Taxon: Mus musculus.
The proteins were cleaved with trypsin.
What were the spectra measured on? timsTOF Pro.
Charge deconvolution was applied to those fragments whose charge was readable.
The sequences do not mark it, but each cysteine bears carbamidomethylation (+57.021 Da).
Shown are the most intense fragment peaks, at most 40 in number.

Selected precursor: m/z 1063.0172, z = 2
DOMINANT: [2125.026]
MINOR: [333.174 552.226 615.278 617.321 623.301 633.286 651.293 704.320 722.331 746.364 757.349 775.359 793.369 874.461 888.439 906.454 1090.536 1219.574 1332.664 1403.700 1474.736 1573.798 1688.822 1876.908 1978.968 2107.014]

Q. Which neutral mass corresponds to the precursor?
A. The value is 2124.020 Da, the product of (m/z − 1.00728) and 2.

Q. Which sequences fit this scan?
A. FTTSDVAAIETDKEGVQN(deam)AK
Certainty: 90%
Competing matches: nothing close

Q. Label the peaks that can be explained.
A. 333.174 = y3, 552.226 = b5, 617.321 = y6, 623.301 = a6, 633.286 = b6-18, 651.293 = b6, 704.320 = b7-18, 722.331 = b7, 746.364 = y7, 775.359 = b8-18, 793.369 = b8, 874.461 = y8, 888.439 = y17^2, 906.454 = b9, 1090.536 = y10, 1219.574 = y11, 1332.664 = y12, 1403.700 = y13, 1474.736 = y14, 1573.798 = y15, 1688.822 = y16, 1876.908 = y18, 2125.026 = p

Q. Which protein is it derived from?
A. Hexokinase-1 (Hk1, P17710), residues 390 to 409.

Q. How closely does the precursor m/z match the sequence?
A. Compared with the calculated m/z (1063.0184), the error amounts to -1.1 ppm.